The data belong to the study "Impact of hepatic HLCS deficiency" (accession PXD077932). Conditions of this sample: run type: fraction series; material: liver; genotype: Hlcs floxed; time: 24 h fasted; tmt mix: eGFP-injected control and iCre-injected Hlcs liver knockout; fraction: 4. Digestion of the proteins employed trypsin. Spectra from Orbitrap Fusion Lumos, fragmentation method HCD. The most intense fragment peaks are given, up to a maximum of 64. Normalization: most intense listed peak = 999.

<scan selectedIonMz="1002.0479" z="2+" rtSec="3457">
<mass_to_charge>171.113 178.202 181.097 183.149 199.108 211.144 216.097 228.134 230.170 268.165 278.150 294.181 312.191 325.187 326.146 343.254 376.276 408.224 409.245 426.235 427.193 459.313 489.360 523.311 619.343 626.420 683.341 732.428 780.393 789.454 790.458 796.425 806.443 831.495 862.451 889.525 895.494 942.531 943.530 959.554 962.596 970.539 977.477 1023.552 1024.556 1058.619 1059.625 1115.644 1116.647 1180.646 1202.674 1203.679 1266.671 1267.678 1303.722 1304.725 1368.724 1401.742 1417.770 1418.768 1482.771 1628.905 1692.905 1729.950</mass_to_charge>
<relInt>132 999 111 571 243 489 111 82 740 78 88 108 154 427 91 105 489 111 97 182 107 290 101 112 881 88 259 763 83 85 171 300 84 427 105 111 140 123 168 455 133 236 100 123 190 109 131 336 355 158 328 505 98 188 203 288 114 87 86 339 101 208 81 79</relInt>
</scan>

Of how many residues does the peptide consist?
The peptide is 16 residues long.

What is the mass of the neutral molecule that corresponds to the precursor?
First m/z − 1.00728, then × 2: 2002.081 Da.

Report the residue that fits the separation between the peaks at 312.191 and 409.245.
Observed difference: 97.054. Matching residue: proline (P). Residue mass: 97.053.

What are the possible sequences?
IPTPLNTSGVQVIC(cam)M(ox)K(tmt) (firm)

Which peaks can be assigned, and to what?
a2 at 183.149 | b2 at 211.144 | whole tag at 230.170 | b3-18 at 294.181 | b3 at 312.191 | internal-PLN at 325.187 | y1 at 376.276 | b4 at 409.245 | internal-TPLN at 426.235 | y2-64 at 459.313 | y2 at 523.311 | b6-17 at 619.343 | y3 at 683.341 | y4-64 at 732.428 | y4 at 796.425 | b8-18 at 806.443 | y5-64 at 831.495 | y5 at 895.494 | y6-64 at 959.554 | y6 at 1023.552 | y7-64 at 1058.619 | y7-64 M+1 at 1059.625 | y8-64 at 1115.644 | y8-64 M+1 at 1116.647 | y9-64 at 1202.674 | y9 at 1266.671 | b13-17 at 1303.722 | b13-17 M+1 at 1304.725 | y11-64 at 1417.770